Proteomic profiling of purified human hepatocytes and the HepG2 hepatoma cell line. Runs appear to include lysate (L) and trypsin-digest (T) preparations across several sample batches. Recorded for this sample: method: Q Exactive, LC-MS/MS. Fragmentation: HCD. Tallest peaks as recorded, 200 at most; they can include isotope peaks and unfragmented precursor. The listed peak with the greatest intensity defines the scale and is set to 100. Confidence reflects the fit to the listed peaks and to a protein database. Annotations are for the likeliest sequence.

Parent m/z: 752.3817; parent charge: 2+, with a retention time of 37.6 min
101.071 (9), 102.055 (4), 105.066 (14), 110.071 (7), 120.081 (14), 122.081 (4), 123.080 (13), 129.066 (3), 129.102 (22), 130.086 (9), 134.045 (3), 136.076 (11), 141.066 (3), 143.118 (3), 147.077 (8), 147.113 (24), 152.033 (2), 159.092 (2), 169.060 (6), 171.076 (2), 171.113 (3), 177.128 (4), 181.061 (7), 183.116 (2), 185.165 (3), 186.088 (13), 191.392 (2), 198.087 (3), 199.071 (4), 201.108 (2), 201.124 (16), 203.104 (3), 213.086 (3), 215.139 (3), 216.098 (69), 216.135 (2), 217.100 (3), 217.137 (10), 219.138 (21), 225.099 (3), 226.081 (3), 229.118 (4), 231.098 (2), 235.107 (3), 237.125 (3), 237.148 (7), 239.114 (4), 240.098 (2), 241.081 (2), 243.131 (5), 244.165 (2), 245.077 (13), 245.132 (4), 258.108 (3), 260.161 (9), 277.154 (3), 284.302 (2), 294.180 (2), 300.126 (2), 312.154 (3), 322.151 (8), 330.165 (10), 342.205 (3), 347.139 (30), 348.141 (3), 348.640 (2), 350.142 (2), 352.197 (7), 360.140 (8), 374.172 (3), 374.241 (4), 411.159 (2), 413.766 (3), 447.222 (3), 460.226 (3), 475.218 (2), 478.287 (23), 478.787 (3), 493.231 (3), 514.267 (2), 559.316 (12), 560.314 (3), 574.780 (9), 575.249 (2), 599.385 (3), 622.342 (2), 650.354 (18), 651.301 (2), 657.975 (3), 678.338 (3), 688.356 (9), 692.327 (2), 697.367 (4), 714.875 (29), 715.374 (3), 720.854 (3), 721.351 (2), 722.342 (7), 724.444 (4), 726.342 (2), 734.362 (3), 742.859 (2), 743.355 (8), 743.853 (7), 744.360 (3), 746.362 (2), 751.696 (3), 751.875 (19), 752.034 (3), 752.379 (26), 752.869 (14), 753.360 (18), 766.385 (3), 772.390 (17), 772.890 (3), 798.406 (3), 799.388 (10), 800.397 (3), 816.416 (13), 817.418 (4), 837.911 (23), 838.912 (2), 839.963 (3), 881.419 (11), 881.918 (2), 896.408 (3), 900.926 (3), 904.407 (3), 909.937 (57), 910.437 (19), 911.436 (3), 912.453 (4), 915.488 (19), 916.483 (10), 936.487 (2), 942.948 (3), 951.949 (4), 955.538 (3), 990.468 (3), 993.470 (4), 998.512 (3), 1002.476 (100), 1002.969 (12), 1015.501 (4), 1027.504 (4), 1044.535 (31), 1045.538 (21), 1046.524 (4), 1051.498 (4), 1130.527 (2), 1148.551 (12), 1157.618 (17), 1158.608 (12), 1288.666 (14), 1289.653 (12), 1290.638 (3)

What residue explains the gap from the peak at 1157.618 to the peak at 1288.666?
Delta = 131.048; match: methionine (M) (residue mass 131.040).

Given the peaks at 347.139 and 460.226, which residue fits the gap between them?
Peak-to-peak difference 113.087; matches leucine or isoleucine (L/I), residue mass 113.084.

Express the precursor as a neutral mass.
The m/z less the proton mass (1.00728), all multiplied by 2, is 1502.749 Da.

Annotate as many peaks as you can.
147.113 y1, 374.241 y3, 559.316 y5, 688.356 y6, 816.416 y7, 915.488 y8, 1044.535 y9, 1157.618 y10, 1288.666 y11, 216.098 b2, 347.139 b3, 460.226 b4, 1002.476 b9, 1130.527 b10, 129.102 y1-H2O, 130.086 y1-NH3, 798.406 y7-H2O, 799.388 y7-NH3, 1027.504 y9-NH3, 198.087 b2-H2O, 199.071 b2-NH3, 752.379 precursor 2+, 342.205 IEV internal, 374.172 MIE internal, 101.071 immonium Q, 102.055 immonium E, 217.100 b2 M+1, 348.141 b3 M+1, 560.314 y5 M+1, 800.397 y7-NH3 M+1, 817.418 y7 M+1, 1045.538 y9 M+1

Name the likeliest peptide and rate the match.
1) SQMIEVQEGQNLK, 90%